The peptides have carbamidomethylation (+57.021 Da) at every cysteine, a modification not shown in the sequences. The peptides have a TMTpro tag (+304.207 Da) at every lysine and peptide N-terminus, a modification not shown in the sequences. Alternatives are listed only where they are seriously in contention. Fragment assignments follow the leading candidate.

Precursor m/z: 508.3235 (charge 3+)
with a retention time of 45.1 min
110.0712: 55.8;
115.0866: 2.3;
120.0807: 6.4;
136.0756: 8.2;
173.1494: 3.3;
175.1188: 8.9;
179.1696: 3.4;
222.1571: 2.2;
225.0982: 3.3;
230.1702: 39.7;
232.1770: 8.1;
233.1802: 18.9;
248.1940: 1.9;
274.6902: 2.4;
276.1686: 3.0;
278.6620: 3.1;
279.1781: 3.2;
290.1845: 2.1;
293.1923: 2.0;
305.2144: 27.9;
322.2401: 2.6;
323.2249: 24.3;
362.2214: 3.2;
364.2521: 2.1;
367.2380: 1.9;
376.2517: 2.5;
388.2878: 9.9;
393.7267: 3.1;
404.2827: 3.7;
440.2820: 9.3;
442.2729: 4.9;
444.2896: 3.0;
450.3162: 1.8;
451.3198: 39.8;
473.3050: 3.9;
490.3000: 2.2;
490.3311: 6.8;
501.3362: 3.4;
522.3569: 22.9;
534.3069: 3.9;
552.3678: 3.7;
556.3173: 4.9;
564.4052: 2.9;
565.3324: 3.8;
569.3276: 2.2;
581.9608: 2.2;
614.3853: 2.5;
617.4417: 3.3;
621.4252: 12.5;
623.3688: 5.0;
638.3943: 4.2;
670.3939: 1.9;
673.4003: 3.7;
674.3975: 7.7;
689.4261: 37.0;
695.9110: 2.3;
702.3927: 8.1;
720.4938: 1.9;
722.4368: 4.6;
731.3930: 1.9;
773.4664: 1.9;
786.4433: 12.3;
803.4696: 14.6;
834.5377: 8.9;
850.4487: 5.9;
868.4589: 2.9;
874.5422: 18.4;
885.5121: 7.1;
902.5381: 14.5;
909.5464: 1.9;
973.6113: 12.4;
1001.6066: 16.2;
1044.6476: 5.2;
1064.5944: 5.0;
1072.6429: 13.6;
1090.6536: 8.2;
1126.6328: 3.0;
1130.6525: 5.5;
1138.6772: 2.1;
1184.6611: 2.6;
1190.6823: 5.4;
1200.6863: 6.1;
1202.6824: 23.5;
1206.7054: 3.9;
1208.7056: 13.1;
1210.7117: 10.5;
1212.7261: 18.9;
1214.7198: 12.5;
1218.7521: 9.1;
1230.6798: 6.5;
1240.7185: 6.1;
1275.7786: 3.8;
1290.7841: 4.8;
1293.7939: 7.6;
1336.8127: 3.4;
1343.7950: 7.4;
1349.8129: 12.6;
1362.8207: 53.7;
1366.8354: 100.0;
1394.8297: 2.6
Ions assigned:
451.3198  y1+
689.4261  b3+
305.2144  whole tag
522.3569  y2+
874.5422  a5+
1001.6066  b6+
803.4696  b4+
902.5381  b5+
1072.6429  b7+
621.4252  y3+
973.6113  a6+
786.4433  b4-NH3+
834.5377  y5+
885.5121  b5-NH3+
1044.6476  a7+
393.7267  b4-NH3++
720.4938  y4+
Best hit: RLDNVVAK
Certainty: firm, 99%
Modifications: only the fixed ones
Calculated mass: 1521.9488 Da
Precursor error: -0.1 ppm
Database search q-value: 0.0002
Observed mass: 1521.949 Da

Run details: Source organism: Rattus norvegicus. The sample: material: hippocampus; time: young adult (8 weeks old at start); tmt mix: ethanol gavage and water gavage rats; fraction: 11. Digestion was done with trypsin. Instrument: Q Exactive HF.